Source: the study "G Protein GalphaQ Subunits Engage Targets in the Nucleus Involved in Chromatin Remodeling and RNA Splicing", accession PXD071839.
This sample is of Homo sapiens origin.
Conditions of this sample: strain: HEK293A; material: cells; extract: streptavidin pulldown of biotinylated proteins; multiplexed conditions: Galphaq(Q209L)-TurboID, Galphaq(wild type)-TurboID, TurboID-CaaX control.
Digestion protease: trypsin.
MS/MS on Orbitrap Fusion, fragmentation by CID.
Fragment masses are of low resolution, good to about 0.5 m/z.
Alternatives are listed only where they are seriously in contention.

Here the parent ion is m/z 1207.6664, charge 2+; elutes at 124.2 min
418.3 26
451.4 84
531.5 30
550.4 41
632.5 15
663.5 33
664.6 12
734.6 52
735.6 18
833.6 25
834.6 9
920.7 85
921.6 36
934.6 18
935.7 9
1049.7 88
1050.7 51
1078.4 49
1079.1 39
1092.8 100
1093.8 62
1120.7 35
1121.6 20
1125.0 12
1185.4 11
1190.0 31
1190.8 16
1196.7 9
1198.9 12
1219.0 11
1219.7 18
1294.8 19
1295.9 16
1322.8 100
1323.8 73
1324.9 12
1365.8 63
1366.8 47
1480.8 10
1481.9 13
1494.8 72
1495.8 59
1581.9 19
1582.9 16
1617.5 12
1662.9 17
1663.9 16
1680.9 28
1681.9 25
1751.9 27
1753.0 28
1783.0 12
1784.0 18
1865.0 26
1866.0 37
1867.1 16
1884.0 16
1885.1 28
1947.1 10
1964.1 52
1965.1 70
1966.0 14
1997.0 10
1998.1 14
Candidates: {"[TMTpro]-LITSNTDASDGDSVALVK[TMTpro]": "99%"}
Mods: a TMTpro tag on the N-terminus and a TMTpro tag on K18
Molecular formula: C91[13C]14H178N22[15N]4O37
Bonds covered: 13 of 17
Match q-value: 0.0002
Protein match: Golgin subfamily B member 1 (GOLGB1, Q14789)
Residues: 1125-1142
Protein's organism: Homo sapiens
Residues whose order the peaks leave open: S4-N5, S9-D10, G11-D12, S13-V14
Peaks accounted for: 418.3: b1 | 451.4: y1 | 531.5: b2 | 550.4: y2 | 632.5: b3 | 663.5: y3 | 664.6: y3 isotope | 734.6: y4 | 735.6: y4 isotope | 833.6: b5 or y5 | 920.7: y6 | 921.6: y6 isotope | 934.6: b6 | 935.7: b6 isotope | 1049.7: b7 | 1050.7: b7 isotope | 1092.8: y8 | 1093.8: y8 isotope | 1120.7: b8 | 1121.6: b8 isotope | 1190.8: y9-NH3 or b9-NH3 | 1198.9: precursor-H2O 2+ | 1294.8: y10 | 1295.9: y10 isotope | 1322.8: b10 | 1323.8: b10 isotope | 1365.8: y11 | 1366.8: y11 isotope | 1480.8: y12 | 1494.8: b12 | 1495.8: b12 isotope | 1581.9: y13 | 1582.9: y13 isotope | 1662.9: b14-H2O | 1680.9: b14 | 1681.9: b14 isotope | 1751.9: b15 | 1753.0: b15 isotope | 1783.0: y15 | 1865.0: b16 | 1884.0: y16 | 1947.1: b17-NH3 | 1964.1: b17 | 1965.1: b17 isotope | 1997.0: y17 | 1998.1: y17 isotope